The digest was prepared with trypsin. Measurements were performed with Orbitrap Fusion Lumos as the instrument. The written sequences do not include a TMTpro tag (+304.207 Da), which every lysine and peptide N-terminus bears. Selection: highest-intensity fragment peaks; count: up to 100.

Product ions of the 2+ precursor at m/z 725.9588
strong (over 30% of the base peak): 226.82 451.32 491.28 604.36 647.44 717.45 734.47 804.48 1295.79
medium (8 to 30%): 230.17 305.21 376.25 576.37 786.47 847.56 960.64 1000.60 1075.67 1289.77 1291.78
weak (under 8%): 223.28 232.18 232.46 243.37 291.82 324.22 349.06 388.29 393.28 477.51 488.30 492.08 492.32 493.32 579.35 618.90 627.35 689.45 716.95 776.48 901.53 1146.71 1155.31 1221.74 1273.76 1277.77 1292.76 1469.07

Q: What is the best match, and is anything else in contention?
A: ADILSPVK (high, 99%)

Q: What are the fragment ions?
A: 305.21 = cleaved tag, 376.25 = b1+, 451.32 = y1+, 491.28 = b2+, 576.37 = a3+, 604.36 = b3+, 647.44 = y3+, 689.45 = a4+, 716.95 = precursor-H2O++, 717.45 = b4+, 734.47 = y4+, 776.48 = a5+, 786.47 = b5-H2O+, 804.48 = b5+, 847.56 = y5+, 901.53 = b6+, 960.64 = y6+, 1000.60 = b7+, 1075.67 = y7+

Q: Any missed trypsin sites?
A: Missed cleavages: none.